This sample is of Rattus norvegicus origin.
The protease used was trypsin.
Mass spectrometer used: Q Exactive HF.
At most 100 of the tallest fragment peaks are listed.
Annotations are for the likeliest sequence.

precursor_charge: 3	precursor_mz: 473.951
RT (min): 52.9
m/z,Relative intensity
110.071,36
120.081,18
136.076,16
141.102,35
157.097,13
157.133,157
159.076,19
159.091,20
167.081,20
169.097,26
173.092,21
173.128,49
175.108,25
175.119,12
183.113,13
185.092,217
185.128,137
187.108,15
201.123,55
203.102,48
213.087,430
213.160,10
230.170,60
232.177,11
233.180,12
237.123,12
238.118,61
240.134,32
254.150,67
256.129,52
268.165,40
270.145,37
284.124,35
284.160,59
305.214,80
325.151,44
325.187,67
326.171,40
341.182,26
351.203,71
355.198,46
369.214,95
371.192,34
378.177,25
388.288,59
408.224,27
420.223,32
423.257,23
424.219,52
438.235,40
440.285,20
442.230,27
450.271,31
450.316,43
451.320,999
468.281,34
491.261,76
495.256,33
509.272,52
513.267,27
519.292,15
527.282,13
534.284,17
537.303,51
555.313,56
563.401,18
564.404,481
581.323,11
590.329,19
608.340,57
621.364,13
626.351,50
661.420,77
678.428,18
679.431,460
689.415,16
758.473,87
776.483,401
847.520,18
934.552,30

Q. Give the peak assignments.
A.
451.320,y1
564.404,y2
679.431,y3
776.483,y4
847.520,y5
934.552,y6
185.128,b2
661.420,y3-H2O
758.473,y4-H2O
268.165,b3-H2O
369.214,b4-H2O
555.313,b6-H2O
626.351,b7-H2O
157.133,a2
141.102,int(AP-CO)
159.076,int(SA)
169.097,int(AP)
173.092,int(AT)
173.128,int(TV-CO)
175.108,int(TT-CO)
183.113,int(TV-H2O)
185.092,int(PD-CO)
187.108,int(VS)
201.123,int(TV)
203.102,int(TT)
213.087,int(PD)
238.118,int(SAP-H2O)
256.129,int(SAP)
284.124,int(APD)
326.171,int(PDL)
355.198,int(VSAP)
305.214,intact tag

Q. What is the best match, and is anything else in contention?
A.
  LATTVSAPDLK[TMTpro]: 99%

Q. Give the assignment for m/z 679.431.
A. Identity of m/z 679.431: y3 - the last 3 residues (DLK), charge 1+.

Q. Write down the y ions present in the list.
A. y1, y2, y3, y4, y5 and y6.